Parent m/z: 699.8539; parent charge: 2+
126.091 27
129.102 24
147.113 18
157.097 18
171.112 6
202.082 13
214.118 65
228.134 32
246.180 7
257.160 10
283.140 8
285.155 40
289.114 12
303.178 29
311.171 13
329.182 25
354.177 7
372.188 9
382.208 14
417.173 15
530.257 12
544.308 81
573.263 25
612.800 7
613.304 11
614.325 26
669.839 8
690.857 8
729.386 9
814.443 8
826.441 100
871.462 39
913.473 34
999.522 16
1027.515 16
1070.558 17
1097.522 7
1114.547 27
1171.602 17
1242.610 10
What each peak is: 147.113 y1, 246.180 y2, 544.308 y5, 729.386 y7, 826.441 y8, 913.473 y9, 1027.515 y10, 1114.547 y11, 1242.610 y13, 157.097 b1, 214.118 b2, 285.155 b3, 372.188 b4, 573.263 b6, 1097.522 y11-NH3, 612.800 y13-H2O^2, 354.177 b4-H2O, 129.102 a1, 257.160 a3, 202.082 int SN, 283.140 int PGQ, 289.114 int SNS
Suggested sequence: [Carbamyl]-LGASNSPGQPNSVK
Reliability: firm, 99%
PTMs: carbamylation on the N-terminus
Calculated mass: 1397.6899 Da
Intensity explained: 63%
Bond coverage: 10 of 13
Taxon: Homo sapiens
Residues the ladder does not order: G8-Q9, P10-S12

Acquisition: This one is from Homo sapiens. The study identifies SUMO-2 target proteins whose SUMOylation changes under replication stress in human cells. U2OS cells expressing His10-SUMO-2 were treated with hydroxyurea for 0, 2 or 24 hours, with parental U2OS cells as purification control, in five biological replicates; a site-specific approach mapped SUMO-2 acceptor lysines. Enzyme: trypsin. Precursor fragmentation: HCD.